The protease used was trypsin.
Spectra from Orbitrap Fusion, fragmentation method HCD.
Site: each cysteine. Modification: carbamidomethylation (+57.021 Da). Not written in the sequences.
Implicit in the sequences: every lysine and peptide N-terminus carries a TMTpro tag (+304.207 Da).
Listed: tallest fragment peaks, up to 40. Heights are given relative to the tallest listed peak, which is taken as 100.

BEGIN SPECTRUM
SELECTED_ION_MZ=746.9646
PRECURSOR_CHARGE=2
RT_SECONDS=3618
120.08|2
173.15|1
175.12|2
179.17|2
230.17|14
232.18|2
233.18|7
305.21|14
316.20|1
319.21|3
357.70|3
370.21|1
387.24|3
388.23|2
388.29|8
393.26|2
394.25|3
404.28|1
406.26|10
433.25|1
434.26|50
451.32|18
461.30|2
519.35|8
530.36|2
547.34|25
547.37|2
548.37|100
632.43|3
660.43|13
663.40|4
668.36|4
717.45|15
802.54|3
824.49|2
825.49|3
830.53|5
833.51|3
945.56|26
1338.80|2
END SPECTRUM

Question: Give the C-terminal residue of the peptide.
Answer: Lysine (K)

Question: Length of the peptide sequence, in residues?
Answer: Length: 8 residues.

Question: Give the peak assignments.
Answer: 305.21 (intact tag), 406.26 (a(1)), 434.26 (b(1)), 451.32 (y(1)), 519.35 (a(2)), 530.36 (y(2)-H2O), 547.34 (b(2)), 548.37 (y(2)), 632.43 (a(3)), 660.43 (b(3)), 663.40 (y(3)), 717.45 (b(4)), 802.54 (a(5)), 830.53 (b(5)), 833.51 (y(5)), 945.56 (b(6))

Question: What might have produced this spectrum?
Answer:
#1 EILGLDPK - confident, 99%

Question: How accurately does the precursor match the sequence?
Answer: Taking 746.9652 as the calculated m/z, the error equals -0.8 ppm.

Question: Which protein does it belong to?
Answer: GDP-fucose protein O-fucosyltransferase 2 (Pofut2, D3ZUN5), residues 512 to 519.